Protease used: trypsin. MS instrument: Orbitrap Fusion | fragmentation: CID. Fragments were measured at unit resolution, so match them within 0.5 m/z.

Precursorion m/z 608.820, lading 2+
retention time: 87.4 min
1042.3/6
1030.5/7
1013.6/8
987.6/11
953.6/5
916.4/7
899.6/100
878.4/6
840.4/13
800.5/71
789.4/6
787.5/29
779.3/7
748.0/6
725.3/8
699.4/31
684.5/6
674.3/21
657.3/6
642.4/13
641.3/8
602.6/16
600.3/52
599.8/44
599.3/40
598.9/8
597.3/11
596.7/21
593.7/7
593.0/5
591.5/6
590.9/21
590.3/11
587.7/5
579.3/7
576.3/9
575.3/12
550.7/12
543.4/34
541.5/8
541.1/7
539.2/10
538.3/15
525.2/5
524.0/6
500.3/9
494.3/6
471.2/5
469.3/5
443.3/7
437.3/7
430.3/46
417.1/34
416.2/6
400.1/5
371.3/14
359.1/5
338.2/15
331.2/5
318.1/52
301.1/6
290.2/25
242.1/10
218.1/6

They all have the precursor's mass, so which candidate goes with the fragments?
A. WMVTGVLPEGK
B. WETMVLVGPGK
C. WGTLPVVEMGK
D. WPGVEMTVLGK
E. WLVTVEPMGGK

Answer: A, WMVTGVLPEGK. Matches among the b and y ions: 13 for A, 6 for B, 3 for C, 3 for D and 5 for E.

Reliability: 99%
Peak identities:
a2 290.2
b2 318.1
b3 417.1
y4 430.3
b4-H2O 500.3
y5 543.4
b5 575.3
precursor-H2O²⁺ 600.3
y6 642.4
b6 674.3
y7 699.4
b7 787.5
y8 800.5
y9 899.6